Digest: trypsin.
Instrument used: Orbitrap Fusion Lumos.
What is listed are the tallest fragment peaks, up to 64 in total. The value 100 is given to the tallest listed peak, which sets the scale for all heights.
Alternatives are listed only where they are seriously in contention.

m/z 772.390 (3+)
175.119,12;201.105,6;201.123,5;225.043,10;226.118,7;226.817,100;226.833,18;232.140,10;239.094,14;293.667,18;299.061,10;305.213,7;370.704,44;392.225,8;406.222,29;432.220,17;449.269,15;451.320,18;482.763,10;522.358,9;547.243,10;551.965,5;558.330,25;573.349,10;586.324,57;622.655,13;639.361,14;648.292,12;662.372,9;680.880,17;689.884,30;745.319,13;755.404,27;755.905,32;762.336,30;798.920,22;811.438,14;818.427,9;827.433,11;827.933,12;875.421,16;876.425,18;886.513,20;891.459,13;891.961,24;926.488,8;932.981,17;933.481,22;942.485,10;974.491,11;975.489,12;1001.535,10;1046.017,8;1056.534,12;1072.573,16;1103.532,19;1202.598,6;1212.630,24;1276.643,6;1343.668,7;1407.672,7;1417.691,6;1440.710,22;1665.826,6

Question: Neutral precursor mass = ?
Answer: The value is 2314.148 Da, the product of (m/z − 1.00728) and 3.

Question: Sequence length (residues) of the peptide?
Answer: It has 19 residues.

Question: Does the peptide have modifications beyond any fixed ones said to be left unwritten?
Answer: Yes, as follows: a TMTpro tag on the N-terminus and oxidation on M10.

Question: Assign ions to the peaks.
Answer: y1 (175.119), internal-PGA (226.118), b3^2 (293.667), intact tag (305.213), b5^2 (370.704), b6^2 (406.222), b2 (449.269), a3 (558.330), y4 (573.349), b3 (586.324), b6 (811.438), y7 (886.513), y8 (1001.535), y9 (1072.573), y11-CH4SO (1212.630), y11 (1276.643), y12-CH4SO (1343.668), y12 (1407.672)

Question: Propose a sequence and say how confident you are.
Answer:
- [TMTpro]-SGHPGAPMGM[Oxidation]ADIAEVLWR (very likely)
- [TMTpro]-SGHPGAPM[Oxidation]GMADIAEVLWR (long shot)
The fragments leave the site open.
Probably mixed in: [TMTpro]-AYRPGDVLTTMSGQTVEVLNTDAEGR, 4+, precursor 771.89. Ions: y2 (232.140), y4 (432.220), y5 (547.243), y6 (648.292), y7 (762.336), y8 (875.421), y9 (974.491), y10 (1103.532), y11 (1202.598)